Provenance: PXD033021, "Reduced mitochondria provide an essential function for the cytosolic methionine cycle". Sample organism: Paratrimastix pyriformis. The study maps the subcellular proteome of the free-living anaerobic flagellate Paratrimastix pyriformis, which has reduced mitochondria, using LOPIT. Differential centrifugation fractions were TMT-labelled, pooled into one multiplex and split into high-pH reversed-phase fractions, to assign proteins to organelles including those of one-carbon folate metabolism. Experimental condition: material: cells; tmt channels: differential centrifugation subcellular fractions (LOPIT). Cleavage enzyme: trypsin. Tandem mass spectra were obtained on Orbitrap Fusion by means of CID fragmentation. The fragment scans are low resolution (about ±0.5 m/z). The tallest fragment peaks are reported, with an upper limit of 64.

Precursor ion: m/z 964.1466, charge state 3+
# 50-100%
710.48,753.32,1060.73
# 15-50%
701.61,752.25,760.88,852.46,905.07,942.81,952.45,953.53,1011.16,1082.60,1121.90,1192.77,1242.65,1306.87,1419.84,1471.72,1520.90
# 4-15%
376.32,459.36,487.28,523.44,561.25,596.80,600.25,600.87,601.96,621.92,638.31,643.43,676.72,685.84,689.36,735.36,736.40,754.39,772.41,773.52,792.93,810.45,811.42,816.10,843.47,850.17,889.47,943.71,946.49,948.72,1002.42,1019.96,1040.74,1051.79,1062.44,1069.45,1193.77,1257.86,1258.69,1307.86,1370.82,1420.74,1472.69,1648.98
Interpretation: [TMT6plex]-SGLLTAADYANLTQC[Carbamidomethyl]ETVDDM[Oxidation]K[TMT6plex]
ID confidence: 0.99
Other possibilities: none in contention
Formula: C116[13C]8H202N28[15N]2O44S2; Precursor error: +1.3 ppm; Share of listed intensity explained: 69%; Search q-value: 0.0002; Protein: V-type proton ATPase subunit (PAPYR_3653, A0ABQ8UM46); Taxon: Paratrimastix pyriformis; Precursor neutral mass: 2889.418 Da; Order taken from the database: S1-L3, L4-A6, D8-A10
Matched peaks:
| m/z | ion |
|---|---|
| 376.32 | y1 |
| 459.36 | a3 |
| 487.28 | b3 |
| 523.44 | y2 |
| 621.92 | y8(2+) |
| 638.31 | y3 |
| 685.84 | y9(2+) |
| 701.61 | b5 or b12-H2O(2+) |
| 710.48 | b12(2+) |
| 735.36 | y4-H2O |
| 736.40 | y4-NH3 or y10(2+) |
| 752.25 | b13-H2O(2+) |
| 753.32 | y4 |
| 754.39 | y4 M+1 |
| 760.88 | b13(2+) |
| 772.41 | b6 |
| 773.52 | b6 M+1 |
| 792.93 | y11(2+) |
| 816.10 | b14-H2O(2+) |
| 843.47 | b7 |
| 850.17 | y12(2+) |
| 852.46 | y5 |
| 905.07 | b15(2+) |
| 953.53 | y6 |
| 1011.16 | b17-H2O(2+) |
| 1019.96 | b17(2+) |
| 1082.60 | y7 |
| 1192.77 | b10 |
| 1193.77 | b10 M+1 |
| 1242.65 | y8 |
| 1306.87 | b11 |
| 1307.86 | b11 M+1 |
| 1370.82 | y9 |
| 1419.84 | b12 |
| 1420.74 | b12 M+1 |
| 1471.72 | y10 |
| 1472.69 | y10 M+1 |
| 1520.90 | b13 |
| 1648.98 | b14 |